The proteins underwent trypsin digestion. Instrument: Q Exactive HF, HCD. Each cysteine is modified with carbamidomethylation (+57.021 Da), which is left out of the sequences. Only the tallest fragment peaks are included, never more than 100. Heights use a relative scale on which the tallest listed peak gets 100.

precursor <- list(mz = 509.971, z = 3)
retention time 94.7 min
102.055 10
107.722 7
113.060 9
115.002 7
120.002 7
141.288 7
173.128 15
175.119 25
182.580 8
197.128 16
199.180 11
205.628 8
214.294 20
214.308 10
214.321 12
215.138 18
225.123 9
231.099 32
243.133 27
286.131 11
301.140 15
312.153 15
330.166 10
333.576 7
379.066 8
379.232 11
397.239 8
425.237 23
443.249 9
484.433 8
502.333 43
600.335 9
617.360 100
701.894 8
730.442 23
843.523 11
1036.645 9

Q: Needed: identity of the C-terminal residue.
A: Arginine [R].

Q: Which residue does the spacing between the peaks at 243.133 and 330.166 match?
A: Peak-to-peak difference 87.033; matches serine (S), residue mass 87.032.

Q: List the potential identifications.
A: ELSILELLN(+0.98)TLLR (near certain, 99%)

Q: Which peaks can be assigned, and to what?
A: a1 (102.055), y1 (175.119), a2 (215.138), b2-H2O (225.123), b2 (243.133), b3-H2O (312.153), b3 (330.166), b4-H2O (425.237), b4 (443.249), y4 (502.333), y5-NH3 (600.335), y5 (617.360), y6 (730.442), y7 (843.523)